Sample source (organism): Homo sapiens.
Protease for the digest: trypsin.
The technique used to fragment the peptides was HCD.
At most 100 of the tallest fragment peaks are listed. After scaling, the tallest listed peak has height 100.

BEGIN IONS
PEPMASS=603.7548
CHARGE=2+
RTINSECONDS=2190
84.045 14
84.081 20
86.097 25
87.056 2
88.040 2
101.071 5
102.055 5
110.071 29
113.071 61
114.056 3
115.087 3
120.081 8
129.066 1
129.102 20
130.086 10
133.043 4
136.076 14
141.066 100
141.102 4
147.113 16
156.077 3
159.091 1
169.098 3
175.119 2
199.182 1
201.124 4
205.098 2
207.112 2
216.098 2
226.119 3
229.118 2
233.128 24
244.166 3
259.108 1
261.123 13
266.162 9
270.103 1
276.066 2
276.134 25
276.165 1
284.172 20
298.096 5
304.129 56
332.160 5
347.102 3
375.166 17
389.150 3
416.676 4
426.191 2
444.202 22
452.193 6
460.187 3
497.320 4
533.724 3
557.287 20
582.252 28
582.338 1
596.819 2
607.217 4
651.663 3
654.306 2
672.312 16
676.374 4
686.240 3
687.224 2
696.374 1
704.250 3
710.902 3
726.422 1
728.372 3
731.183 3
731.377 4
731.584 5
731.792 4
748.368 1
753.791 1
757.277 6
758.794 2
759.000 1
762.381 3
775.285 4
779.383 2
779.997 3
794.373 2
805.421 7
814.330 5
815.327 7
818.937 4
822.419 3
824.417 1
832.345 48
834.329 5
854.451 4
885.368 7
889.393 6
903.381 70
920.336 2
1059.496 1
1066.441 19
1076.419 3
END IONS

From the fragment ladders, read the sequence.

Precursor m/z 603.7548 at 2+ works out to 1205.495 Da neutral mass.

Take water plus a proton (19.018) as the start and read the y series from the C-terminus:
y1 147.113: +128.095 = K
y2 284.172: +137.059 = H
y3 444.202: +160.030 = C(+57.02)
y4 557.287: +113.085 = L/I
y5 672.312: +115.025 = D
y6 832.345: +160.033 = C(+57.02)
y7 903.381: +71.036 = A
y8 1066.441: +163.060 = Y
MH+ minus the last y ion: 140.06 = P with the terminal +43.01

For the b series, read from the N-terminus and start from a proton (1.007):
b1 141.066: +140.059 = P with the terminal +43.01
b2 304.129: +163.063 = Y
b3 375.166: +71.037 = A

The match is the peptide (carb)-PYAC(cam)DIC(cam)HK. Its calculated mass is 1205.496 Da. The mass differences alone cannot distinguish L from I.

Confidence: almost certain
Assigned peaks:
84.081 K-NH3 immonium
86.097 L/I immonium
88.040 D immonium
110.071 H immonium
113.071 a1
129.102 y1-H2O
130.086 y1-NH3
133.043 C(cam) immonium
136.076 Y immonium
141.066 b1
147.113 y1
201.124 DI-CO internal
229.118 DI internal
266.162 y2-H2O
270.103 C(cam)H-CO internal
276.066 C(cam)D internal
276.134 a2
284.172 y2
298.096 C(cam)H internal
304.129 b2
347.102 AC(cam)D internal
375.166 b3
389.150 C(cam)DI internal
416.676 y6^2
426.191 y3-H2O
444.202 y3
452.193 y7^2
460.187 AC(cam)DI internal
533.724 y8^2
557.287 y4
654.306 y5-H2O
672.312 y5
814.330 y6-H2O
832.345 y6
885.368 y7-H2O
903.381 y7
1066.441 y8